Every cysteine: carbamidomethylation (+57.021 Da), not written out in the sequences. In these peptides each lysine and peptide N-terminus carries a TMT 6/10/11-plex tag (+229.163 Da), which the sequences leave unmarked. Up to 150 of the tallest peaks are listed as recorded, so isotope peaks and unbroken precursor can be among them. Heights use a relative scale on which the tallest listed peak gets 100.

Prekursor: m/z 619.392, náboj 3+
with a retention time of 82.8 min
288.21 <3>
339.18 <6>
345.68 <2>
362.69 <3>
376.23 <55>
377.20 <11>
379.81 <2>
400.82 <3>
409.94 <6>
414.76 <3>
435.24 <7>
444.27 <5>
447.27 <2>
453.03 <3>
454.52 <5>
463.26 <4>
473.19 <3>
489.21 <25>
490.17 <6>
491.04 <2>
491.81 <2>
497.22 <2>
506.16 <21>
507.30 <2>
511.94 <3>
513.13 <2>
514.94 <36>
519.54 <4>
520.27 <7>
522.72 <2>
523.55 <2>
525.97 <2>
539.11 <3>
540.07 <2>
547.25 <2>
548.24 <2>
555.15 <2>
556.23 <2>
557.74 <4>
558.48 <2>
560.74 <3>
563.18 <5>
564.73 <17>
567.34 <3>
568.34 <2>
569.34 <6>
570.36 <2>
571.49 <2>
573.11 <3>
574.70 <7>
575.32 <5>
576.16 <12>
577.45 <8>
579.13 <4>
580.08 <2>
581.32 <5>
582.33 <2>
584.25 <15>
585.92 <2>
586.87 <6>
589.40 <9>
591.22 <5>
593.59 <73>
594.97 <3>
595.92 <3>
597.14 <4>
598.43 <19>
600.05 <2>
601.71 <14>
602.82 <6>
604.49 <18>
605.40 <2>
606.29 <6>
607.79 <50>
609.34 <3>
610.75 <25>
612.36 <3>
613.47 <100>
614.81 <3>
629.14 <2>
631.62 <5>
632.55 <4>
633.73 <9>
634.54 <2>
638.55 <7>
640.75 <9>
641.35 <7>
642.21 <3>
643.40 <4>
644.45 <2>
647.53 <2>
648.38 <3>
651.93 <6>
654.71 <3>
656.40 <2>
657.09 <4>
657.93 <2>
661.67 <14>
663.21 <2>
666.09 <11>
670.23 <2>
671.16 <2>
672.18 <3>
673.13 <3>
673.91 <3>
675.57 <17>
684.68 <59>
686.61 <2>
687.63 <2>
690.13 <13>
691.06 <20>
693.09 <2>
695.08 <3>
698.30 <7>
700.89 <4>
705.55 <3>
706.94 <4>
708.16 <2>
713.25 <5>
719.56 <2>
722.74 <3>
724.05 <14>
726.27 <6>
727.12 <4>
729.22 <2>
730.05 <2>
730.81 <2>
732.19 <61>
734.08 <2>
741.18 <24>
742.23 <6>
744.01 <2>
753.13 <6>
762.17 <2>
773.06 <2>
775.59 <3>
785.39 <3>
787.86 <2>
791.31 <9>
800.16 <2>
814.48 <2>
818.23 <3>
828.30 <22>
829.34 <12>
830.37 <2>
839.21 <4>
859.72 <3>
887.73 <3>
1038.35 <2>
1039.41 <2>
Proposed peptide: LLITGTPLQNSLK (prob. 0.99)
Modified residues: only the fixed ones; Elemental formula: C79[13C]8H152N18[15N]2O23; Observed mass: 1855.154 Da; Order not shown by the fragments: L1-T4, G5-T6, P7-Q9
Assignments: [(376.23, "y_1"), (489.21, "y_2"), (576.16, "y_3"), (690.13, "y_4"), (514.94, "y_7++"), (593.59, "y_9++"), (828.30, "b_6"), (584.25, "b_9++"), (640.75, "b_10++"), (684.68, "b_11++"), (741.18, "b_12++"), (506.16, "y_7-NH3++ or y_7-H2O++"), (613.47, "precursor-H2O+++"), (377.20, "y_1 M+1"), (490.17, "y_2 M+1"), (829.34, "b_6 M+1")]

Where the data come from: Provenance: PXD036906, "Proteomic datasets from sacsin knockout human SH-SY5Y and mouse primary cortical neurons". Biological source: Mus musculus. The protease used was trypsin. The fragmentation method was CID. Fragments were measured at unit resolution, so match them within 0.5 m/z.